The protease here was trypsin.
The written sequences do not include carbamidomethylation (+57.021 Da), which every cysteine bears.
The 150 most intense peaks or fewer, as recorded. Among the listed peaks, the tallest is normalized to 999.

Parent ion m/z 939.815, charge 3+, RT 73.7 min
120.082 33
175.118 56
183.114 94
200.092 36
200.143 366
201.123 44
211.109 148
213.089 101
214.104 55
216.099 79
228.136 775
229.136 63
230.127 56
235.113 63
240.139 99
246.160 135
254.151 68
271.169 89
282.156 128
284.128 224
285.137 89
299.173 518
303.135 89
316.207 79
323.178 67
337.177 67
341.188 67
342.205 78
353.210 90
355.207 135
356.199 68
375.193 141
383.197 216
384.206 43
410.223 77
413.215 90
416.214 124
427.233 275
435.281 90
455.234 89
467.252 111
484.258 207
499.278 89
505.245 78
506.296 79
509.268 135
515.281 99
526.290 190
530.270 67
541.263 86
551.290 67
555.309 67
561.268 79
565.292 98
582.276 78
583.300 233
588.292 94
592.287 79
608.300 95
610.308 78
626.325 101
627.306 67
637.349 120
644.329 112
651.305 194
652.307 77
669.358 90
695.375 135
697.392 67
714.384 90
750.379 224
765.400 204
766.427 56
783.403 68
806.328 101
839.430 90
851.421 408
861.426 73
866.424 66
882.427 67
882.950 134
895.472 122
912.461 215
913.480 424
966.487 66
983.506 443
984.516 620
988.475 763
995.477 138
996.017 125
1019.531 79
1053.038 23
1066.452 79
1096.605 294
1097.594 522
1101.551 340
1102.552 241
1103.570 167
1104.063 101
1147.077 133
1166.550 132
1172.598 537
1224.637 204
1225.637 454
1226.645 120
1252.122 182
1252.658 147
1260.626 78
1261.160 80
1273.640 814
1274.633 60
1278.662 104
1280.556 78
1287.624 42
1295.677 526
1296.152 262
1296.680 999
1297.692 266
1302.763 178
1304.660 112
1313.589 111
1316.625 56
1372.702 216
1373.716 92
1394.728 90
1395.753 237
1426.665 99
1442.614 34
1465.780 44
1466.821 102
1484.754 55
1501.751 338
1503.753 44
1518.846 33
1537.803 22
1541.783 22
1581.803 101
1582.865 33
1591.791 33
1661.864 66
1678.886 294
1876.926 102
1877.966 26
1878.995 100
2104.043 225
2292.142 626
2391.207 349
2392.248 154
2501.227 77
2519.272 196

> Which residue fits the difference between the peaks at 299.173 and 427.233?
The gap comes to 128.060. The residue that fits is glutamine (Q), residue mass 128.059.

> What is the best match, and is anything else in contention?
NLAQVSTNLLDFEVTALHTVFEEAR - near certain

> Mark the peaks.
175.118 y1, 246.160 y2, 375.193 y3, 651.305 y5, 750.379 y6, 851.421 y7, 988.475 y8, 1101.551 y9, 551.290 y9^2+, 1172.598 y10, 1273.640 y11, 637.349 y11^2+, 1372.702 y12, 1501.751 y13, 882.427 y15^2+, 1876.926 y16, 995.477 y17^2+, 2104.043 y18, 2292.142 y20, 2391.207 y21, 2519.272 y22, 1295.677 y23^2+, 228.136 b2, 299.173 b3, 427.233 b4, 526.290 b5, 714.384 b7, 1316.625 b12, 229.136 y2-NH3, 1484.754 y13-NH3, 2501.227 y22-H2O, 211.109 b2-NH3, 509.268 b5-NH3, 200.143 a2, 271.169 a3, 183.114 internal VT-H2O, 201.123 internal VT, 216.099 internal TN, 342.205 internal LLD, 416.214 internal QVST, 120.082 imm F, 652.307 y5 M+1, 1102.552 y9 M+1, 1103.570 y9 M+2, 1274.633 y11 M+1, 1373.716 y12 M+1, 2392.248 y21 M+1

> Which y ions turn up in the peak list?
y1, y2, y3, y5, y6, y7, y8, y9, y10, y11, y12, y13, y15, y16, y17, y18, y20, y21, y22 and y23.

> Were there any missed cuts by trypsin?
It has none.

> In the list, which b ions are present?
b2, b3, b4, b5, b7 and b12.

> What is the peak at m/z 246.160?
At m/z 246.160: y2, corresponding to the last 2 residues (AR), charge 1+.